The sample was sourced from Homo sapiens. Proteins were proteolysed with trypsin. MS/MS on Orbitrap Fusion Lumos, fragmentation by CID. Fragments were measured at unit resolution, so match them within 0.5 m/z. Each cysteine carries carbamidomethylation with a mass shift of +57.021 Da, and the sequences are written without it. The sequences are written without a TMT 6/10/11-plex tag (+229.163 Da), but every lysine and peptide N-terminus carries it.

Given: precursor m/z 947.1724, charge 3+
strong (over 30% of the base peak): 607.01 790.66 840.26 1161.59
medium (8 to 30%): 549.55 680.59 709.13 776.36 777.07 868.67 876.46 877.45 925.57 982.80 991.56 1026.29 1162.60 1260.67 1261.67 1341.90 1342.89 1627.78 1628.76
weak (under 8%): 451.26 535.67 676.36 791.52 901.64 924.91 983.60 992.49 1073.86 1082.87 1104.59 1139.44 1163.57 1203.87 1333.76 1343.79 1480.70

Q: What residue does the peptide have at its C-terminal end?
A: R, arginine.

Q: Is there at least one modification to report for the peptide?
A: No, nothing to report.

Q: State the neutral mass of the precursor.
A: Result 2838.495 Da; calc: (m/z − 1.00728) × 3.

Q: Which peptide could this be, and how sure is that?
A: NEKAPVDFGYVGIDSILEQMR
Posterior probability: 99%

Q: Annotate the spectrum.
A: 451.26 b4++, 549.55 b6++, 607.01 b7++, 676.36 y5, 680.59 b8++, 709.13 b9++, 790.66 b10++, 840.26 b11++, 868.67 b12++, 876.46 y7, 877.45 y7 isotope, 901.64 b4, 924.91 b13++, 982.80 b14++, 991.56 y8, 992.49 y8 isotope, 1026.29 b15++, 1082.87 b16++, 1104.59 y9, 1139.44 b17++, 1161.59 y10, 1162.60 y10 isotope, 1203.87 b18++, 1260.67 y11, 1261.67 y11 isotope, 1480.70 y13, 1627.78 y14, 1628.76 y14 isotope